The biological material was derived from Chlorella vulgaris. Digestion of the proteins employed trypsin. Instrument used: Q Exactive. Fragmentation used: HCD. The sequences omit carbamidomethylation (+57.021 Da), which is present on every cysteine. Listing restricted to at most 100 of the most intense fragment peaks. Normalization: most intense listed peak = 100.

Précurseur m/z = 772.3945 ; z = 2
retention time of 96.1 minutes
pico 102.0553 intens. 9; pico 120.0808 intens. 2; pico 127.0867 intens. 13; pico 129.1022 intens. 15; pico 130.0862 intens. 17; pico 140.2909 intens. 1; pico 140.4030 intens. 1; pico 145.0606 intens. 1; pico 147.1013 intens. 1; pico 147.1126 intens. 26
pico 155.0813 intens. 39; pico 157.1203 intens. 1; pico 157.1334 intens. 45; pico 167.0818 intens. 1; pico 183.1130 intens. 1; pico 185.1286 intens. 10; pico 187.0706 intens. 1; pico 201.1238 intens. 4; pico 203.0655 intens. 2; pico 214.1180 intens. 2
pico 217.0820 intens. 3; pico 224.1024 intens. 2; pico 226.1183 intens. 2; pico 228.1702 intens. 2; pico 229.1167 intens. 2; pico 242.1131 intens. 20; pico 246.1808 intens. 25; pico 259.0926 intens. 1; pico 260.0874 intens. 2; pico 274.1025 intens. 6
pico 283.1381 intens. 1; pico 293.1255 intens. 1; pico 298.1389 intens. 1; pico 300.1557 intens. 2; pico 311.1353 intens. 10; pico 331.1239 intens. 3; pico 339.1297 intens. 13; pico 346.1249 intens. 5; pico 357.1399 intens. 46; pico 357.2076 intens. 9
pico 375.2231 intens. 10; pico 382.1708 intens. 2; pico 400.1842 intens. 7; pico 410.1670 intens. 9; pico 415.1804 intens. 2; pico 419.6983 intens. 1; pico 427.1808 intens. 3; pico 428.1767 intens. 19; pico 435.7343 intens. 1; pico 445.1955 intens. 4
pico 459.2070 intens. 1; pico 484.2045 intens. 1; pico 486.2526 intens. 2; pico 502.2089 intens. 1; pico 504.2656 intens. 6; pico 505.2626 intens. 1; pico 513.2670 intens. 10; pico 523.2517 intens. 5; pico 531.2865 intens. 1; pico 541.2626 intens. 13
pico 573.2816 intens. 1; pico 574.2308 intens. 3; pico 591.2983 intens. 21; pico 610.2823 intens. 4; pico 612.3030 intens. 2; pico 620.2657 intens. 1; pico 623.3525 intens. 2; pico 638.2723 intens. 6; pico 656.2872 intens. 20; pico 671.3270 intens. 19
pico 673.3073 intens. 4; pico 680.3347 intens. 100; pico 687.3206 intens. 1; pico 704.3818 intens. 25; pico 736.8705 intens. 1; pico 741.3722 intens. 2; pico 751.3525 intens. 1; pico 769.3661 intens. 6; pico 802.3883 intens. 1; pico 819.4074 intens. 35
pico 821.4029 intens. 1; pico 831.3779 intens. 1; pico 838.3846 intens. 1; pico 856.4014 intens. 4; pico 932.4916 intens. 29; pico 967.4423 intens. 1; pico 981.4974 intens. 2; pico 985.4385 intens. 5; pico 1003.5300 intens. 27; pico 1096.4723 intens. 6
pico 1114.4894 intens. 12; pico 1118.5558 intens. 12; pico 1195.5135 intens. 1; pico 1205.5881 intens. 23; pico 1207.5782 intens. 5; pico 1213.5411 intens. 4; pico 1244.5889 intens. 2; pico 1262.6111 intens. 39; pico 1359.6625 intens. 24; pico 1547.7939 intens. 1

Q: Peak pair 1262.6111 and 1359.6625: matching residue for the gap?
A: Observed difference: 97.0514. Matching residue: proline (P). Residue mass: 97.0528.

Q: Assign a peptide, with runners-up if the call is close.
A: ALPGSDALDLSEEVK
ID confidence: confident, 99%
Lower-ranked matches: none close

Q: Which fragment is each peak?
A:
- y1, 147.1126
- y2, 246.1808
- y3, 375.2231
- y4, 504.2656
- y5, 591.2983
- y6, 704.3818
- y7, 819.4074
- y8, 932.4916
- y9, 1003.5300
- y10, 1118.5558
- y11, 1205.5881
- y12, 1262.6111
- y13, 1359.6625
- y13++, 680.3347
- y14++, 736.8705
- b2, 185.1286
- b6, 541.2626
- b7, 612.3030
- y1-H2O, 129.1022
- y1-NH3, 130.0862
- y2-H2O, 228.1702
- y4-H2O, 486.2526
- y5-H2O, 573.2816
- y7-NH3, 802.3883
- y12-H2O, 1244.5889
- y13-H2O++, 671.3270
- b6-H2O, 523.2517
- a2, 157.1334
- a6, 513.2670
- int. PG-CO, 127.0867
- int. GS, 145.0606
- int. PG, 155.0813
- int. LS-H2O, 183.1130
- int. DA, 187.0706
- int. LS, 201.1238
- int. SD, 203.0655
- int. SE, 217.0820
- int. PGS-H2O, 224.1024
- int. LD, 229.1167
- int. PGS, 242.1131
- int. EE, 259.0926
- int. GSD, 260.0874
- int. SDA, 274.1025
- int. DAL, 300.1557
- int. GSDA, 331.1239
- int. SEE, 346.1249
- int. PGSD, 357.1399
- int. DALD, 415.1804
- int. PGSDA, 428.1767
- int. DLSE, 445.1955
- int. LSEE, 459.2070
- imm(E), 102.0553

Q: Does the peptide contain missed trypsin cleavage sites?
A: It has none.

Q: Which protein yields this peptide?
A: Uncharacterized protein (D9Q98_005070, A0A9D4TNL1), residues 40 to 54.